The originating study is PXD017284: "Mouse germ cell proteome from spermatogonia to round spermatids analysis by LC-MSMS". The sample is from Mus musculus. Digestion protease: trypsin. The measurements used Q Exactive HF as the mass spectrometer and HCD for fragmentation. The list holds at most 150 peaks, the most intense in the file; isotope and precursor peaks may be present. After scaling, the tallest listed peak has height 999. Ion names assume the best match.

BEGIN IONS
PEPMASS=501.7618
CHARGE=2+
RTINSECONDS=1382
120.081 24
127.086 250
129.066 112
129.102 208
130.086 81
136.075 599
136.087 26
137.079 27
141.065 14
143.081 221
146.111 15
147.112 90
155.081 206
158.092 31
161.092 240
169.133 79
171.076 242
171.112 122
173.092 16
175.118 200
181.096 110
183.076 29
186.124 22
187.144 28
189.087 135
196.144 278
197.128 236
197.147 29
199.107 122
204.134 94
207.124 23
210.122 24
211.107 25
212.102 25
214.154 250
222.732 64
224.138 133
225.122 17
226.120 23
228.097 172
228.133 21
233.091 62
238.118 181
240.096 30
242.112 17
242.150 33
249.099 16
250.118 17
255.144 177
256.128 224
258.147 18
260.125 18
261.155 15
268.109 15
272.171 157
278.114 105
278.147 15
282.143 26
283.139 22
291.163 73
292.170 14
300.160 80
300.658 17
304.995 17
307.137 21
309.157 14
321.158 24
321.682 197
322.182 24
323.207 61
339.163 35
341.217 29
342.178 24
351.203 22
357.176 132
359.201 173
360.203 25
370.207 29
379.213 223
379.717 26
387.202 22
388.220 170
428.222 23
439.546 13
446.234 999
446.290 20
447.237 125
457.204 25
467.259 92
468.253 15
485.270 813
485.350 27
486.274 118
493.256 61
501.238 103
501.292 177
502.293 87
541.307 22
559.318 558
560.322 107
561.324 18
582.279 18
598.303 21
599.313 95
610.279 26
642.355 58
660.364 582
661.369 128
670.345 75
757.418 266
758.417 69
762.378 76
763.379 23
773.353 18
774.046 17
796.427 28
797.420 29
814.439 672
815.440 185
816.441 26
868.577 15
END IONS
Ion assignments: 175.12 -> y_1 +R, 272.17 -> y_2 +P, 359.20 -> y_3 +S, 446.23 -> y_4 +S, 559.32 -> y_5 +L, 660.36 -> y_6 +T, 757.42 -> y_7 +P, 379.21 -> y_7++, 814.44 -> y_8 +G, 189.09 -> b_2 +ST, 158.09 -> y_1-NH3, 255.14 -> y_2-NH3, 342.18 -> y_3-NH3, 428.22 -> y_4-H2O, 541.31 -> y_5-H2O, 642.36 -> y_6-H2O, 321.68 -> y_6-H2O++, 370.21 -> y_7-H2O++, 796.43 -> y_8-H2O, 797.42 -> y_8-NH3, 171.08 -> b_2-H2O, 228.10 -> b_3-H2O, 161.09 -> a_2, 127.09 -> int GP-CO, 155.08 -> int GP, 171.11 -> int PT-CO, 181.10 -> int PT-H2O, 199.11 -> int PT, 238.12 -> int TGP-H2O, 256.13 -> int TGP, 357.18 -> int TGPT, 322.18 -> y_6-H2O++ isotope, 360.20 -> y_3 isotope, 379.72 -> y_7++ isotope, 447.24 -> y_4 isotope, 560.32 -> y_5 isotope, 561.32 -> y_5 2nd isotope, 661.37 -> y_6 isotope, 758.42 -> y_7 isotope, 815.44 -> y_8 isotope, 816.44 -> y_8 2nd isotope
What it could be:
#1 STGPTLSSPR: confident
Calculated mass: 1001.5142 Da; Share of listed intensity explained: 56%; Order not shown by the fragments: S1-T2
Probably co-isolated: QIYNPPSGK/2 at m/z 502.26, with 147.11 -> y_1, 204.13 -> y_2, 242.15 -> b_2, 291.16 -> y_3, 388.22 -> y_4, 485.27 -> y_5, 599.31 -> y_6, 762.38 -> y_7